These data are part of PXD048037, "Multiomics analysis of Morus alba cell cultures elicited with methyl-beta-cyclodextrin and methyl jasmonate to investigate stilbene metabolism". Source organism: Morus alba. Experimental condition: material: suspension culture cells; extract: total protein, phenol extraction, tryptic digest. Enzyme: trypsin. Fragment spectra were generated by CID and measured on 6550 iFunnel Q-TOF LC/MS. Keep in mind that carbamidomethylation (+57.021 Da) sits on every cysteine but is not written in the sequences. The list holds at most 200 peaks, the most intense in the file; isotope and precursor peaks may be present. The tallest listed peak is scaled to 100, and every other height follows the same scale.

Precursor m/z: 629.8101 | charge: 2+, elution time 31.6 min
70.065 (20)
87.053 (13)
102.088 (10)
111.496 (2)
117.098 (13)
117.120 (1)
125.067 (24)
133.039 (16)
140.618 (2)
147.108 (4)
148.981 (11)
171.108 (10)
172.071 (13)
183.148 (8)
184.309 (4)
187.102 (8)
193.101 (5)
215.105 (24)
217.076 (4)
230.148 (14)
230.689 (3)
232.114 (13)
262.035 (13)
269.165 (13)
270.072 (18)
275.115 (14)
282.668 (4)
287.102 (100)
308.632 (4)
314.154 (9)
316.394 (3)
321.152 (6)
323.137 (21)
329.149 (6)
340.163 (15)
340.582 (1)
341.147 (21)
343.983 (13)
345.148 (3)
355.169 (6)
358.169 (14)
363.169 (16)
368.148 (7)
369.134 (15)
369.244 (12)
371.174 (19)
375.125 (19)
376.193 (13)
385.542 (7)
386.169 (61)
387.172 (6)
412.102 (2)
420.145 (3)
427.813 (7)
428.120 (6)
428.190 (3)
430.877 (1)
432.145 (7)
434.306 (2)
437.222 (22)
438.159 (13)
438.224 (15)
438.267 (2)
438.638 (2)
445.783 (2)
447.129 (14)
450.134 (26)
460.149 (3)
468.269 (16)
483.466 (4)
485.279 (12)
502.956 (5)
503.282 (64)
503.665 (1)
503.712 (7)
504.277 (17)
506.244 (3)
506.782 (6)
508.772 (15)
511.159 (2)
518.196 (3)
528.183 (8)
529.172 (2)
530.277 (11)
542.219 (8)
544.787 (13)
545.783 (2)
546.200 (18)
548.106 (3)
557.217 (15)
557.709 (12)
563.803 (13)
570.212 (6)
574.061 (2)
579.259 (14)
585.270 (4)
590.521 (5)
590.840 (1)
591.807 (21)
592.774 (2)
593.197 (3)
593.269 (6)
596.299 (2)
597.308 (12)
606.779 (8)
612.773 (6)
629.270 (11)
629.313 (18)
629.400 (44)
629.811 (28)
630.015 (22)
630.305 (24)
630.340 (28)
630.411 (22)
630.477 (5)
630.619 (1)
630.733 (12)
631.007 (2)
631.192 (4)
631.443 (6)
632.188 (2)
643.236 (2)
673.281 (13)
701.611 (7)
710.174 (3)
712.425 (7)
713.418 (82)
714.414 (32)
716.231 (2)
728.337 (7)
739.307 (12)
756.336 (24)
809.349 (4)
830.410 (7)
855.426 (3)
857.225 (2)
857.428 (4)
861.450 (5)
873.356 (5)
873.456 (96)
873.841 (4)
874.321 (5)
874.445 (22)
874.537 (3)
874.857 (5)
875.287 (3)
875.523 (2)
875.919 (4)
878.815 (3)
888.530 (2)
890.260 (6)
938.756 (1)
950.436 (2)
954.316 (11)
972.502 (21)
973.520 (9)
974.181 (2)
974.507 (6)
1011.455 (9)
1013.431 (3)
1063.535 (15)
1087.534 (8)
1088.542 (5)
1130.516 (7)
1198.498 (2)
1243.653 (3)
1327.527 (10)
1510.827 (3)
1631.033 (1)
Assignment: GNDVCPIPGTTK
Estimated probability: 99%
Mods: only the fixed ones
Molecular formula: C52H87N15O19S
Mass error: +2.6 ppm
Bonds covered: 6 of 11
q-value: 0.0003
Observed mass: 1257.606 Da
Peaks accounted for:
* 70.065 = imm(P)
* 172.071 = b2
* 230.148 = y2-H2O
* 270.072 = b3-NH3
* 287.102 = b3
* 369.134 = b4-NH3
* 371.174 = int CPI
* 386.169 = b4
* 387.172 = b4 iso1
* 437.222 = y8^2
* 485.279 = y5-H2O
* 503.282 = y5
* 528.183 = b5-H2O
* 529.172 = b5-NH3
* 546.200 = b5
* 592.774 = y11-NH3^2
* 629.811 = parent^2
* 713.418 = y7
* 728.337 = a7
* 739.307 = b7-NH3
* 756.336 = b7
* 855.426 = y8-H2O
* 873.456 = y8
* 972.502 = y9
* 1011.455 = b10
* 1087.534 = y10
* 1088.542 = y10 iso1